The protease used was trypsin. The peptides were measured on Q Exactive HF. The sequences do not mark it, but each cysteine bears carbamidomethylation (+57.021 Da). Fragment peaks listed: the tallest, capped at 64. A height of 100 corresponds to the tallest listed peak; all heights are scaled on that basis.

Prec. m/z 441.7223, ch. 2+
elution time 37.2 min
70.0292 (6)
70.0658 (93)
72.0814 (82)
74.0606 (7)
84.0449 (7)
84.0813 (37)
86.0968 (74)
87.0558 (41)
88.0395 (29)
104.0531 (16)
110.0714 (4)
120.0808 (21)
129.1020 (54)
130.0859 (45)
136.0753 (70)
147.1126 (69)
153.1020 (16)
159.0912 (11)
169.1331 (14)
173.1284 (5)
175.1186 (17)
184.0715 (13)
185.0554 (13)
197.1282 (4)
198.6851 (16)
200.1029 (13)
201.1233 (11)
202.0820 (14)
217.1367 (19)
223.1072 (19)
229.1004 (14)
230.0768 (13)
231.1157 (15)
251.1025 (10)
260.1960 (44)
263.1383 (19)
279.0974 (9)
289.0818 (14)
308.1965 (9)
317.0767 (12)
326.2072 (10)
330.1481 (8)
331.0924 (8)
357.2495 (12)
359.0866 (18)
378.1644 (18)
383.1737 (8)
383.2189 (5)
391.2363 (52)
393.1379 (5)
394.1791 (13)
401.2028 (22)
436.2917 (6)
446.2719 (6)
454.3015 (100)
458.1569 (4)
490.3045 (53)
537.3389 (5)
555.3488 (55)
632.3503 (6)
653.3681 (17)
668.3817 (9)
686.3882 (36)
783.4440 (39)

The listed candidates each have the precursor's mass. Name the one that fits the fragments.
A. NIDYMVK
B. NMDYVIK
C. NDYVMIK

C = NDYVMIK.

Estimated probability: 99%
Annotated peaks:
72.0814 imm V
84.0813 imm K-NH3
86.0968 imm L/I
87.0558 a(1)
88.0395 imm D
104.0531 imm M
129.1020 y(1)-H2O
130.0859 y(1)-NH3
136.0753 imm Y
147.1126 y(1)
202.0820 a(2)
230.0768 b(2)
260.1960 y(2)
378.1644 internal DYV
391.2363 y(3)
393.1379 b(3)
394.1791 internal YVM
490.3045 y(4)
653.3681 y(5)
Likely also present: VPMTPPLK [z=2] - b(2) 197.1282, y(3) 357.2495, y(4) 454.3015, y(5) 555.3488, y(6) 686.3882, y(7) 783.4440